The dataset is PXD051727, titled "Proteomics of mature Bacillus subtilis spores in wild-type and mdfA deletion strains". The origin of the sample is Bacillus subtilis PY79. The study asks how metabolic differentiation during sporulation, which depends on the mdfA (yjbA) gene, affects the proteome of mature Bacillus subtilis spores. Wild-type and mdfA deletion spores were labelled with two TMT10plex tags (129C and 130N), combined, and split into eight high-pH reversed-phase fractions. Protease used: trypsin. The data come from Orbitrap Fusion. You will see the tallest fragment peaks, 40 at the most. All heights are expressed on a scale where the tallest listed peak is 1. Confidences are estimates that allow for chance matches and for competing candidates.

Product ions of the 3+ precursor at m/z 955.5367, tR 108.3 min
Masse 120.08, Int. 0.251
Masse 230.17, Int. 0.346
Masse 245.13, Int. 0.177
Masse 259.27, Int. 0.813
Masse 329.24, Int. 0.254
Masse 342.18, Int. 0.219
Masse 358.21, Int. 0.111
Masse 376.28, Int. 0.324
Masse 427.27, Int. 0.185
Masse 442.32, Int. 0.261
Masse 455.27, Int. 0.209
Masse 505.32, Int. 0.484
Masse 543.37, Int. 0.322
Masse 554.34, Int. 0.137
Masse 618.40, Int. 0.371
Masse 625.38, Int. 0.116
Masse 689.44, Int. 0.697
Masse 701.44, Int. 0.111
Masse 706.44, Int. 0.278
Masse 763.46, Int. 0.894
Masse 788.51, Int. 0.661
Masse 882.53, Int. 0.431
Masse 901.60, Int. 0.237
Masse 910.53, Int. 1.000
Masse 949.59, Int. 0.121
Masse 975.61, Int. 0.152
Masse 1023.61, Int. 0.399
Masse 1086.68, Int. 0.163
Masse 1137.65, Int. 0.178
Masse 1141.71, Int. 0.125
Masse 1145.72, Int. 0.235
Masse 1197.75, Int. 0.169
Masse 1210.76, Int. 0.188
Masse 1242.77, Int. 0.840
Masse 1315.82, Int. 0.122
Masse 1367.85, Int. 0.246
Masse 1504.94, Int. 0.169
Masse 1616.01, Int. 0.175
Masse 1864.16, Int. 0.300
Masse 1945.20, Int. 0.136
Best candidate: [+229.1629]-VLTYGFINQQNDPPFIVAIEK[+229.1629] [99%]
Calculated mass: 2863.5890 Da; Precursor error: -0.2 ppm; Share of listed intensity explained: 75%; Bonds covered: 16 of 20; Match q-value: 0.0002; Precursor neutral mass: 2863.588 Da; Residues whose order the peaks leave open: Q9-D12, P14-F15
Matched peaks:
Masse 120.08, Int. 0.251 (F immonium)
Masse 230.17, Int. 0.346 (tag ion)
Masse 245.13, Int. 0.177 (internal PF)
Masse 259.27, Int. 0.813 (unknown)
Masse 329.24, Int. 0.254 (b1)
Masse 342.18, Int. 0.219 (internal PPF)
Masse 358.21, Int. 0.111 (internal PFI)
Masse 376.28, Int. 0.324 (y1)
Masse 427.27, Int. 0.185 (unknown)
Masse 442.32, Int. 0.261 (b2)
Masse 455.27, Int. 0.209 (internal PPFI)
Masse 505.32, Int. 0.484 (y2)
Masse 543.37, Int. 0.322 (b3)
Masse 554.34, Int. 0.137 (internal PPFIV)
Masse 618.40, Int. 0.371 (y3)
Masse 625.38, Int. 0.116 (internal PPFIVA)
Masse 689.44, Int. 0.697 (y4)
Masse 701.44, Int. 0.111 (unknown)
Masse 706.44, Int. 0.278 (b4)
Masse 763.46, Int. 0.894 (b5)
Masse 788.51, Int. 0.661 (y5)
Masse 882.53, Int. 0.431 (a6)
Masse 901.60, Int. 0.237 (y6)
Masse 910.53, Int. 1.000 (b6)
Masse 949.59, Int. 0.121 (unknown)
Masse 975.61, Int. 0.152 (unknown)
Masse 1023.61, Int. 0.399 (b7)
Masse 1086.68, Int. 0.163 (unknown)
Masse 1137.65, Int. 0.178 (b8)
Masse 1141.71, Int. 0.125 (unknown)
Masse 1145.72, Int. 0.235 (y8)
Masse 1197.75, Int. 0.169 (unknown)
Masse 1210.76, Int. 0.188 (unknown)
Masse 1242.77, Int. 0.840 (y9)
Masse 1315.82, Int. 0.122 (unknown)
Masse 1367.85, Int. 0.246 (unknown)
Masse 1504.94, Int. 0.169 (unknown)
Masse 1616.01, Int. 0.175 (unknown)
Masse 1864.16, Int. 0.300 (unknown)
Masse 1945.20, Int. 0.136 (unknown)